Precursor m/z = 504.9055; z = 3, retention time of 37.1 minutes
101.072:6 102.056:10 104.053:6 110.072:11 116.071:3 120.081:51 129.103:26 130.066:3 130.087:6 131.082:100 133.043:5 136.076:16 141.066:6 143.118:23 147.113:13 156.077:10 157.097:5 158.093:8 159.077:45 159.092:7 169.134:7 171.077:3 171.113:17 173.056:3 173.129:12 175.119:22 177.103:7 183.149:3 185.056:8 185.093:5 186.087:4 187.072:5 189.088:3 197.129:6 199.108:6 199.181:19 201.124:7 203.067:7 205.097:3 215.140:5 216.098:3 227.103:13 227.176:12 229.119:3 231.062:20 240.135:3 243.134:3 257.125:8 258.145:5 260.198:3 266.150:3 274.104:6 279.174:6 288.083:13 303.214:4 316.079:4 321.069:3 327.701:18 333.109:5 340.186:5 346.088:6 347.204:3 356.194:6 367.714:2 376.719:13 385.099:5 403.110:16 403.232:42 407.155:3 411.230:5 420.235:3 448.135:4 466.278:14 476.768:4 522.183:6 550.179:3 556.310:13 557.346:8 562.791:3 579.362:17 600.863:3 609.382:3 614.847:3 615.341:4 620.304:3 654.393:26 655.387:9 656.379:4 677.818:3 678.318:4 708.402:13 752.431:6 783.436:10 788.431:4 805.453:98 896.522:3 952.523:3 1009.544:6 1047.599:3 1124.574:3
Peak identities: 175.119 y1 +R; 303.214 y2 +K; 466.278 y3 +Y; 708.402 y5 +E[+14.0157]V; 805.453 y6 +P; 403.232 y6^2; 952.523 y7 +F; 476.768 y7^2; 1009.544 y8 +G; 1124.574 y9 +D; 562.791 y9^2; 620.304 y10^2 +D; 677.818 y11^2 +D; 159.077 b2 +SA; 274.104 b3 +D; 158.093 y1-NH3; 788.431 y6-NH3; 141.066 b2-H2O; 131.082 a2; 173.056 DG internal; 177.103 GF-CO internal; 187.072 AD internal; 203.067 DD-CO internal; 205.097 GF internal; 215.140 E[+14.0157]V-CO internal; 231.062 DD internal; 243.134 E[+14.0157]V internal; 288.083 DDG internal; 340.186 PE[+14.0157]V internal; 346.088 DDD internal; 403.110 DDDG internal; 120.081 immonium F; 136.076 immonium Y; 678.318 y11^2 M+1
Best match: SADDDGFPE[+14.0157]VYKR
How sure: 30%

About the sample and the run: The sample material stems from Actinia fragacea. The sample: extract: SDT buffer protein extract, trypsin digest. Proteins were cut into peptides with trypsin. The instrument was Q Exactive HF, and the fragmentation method was HCD.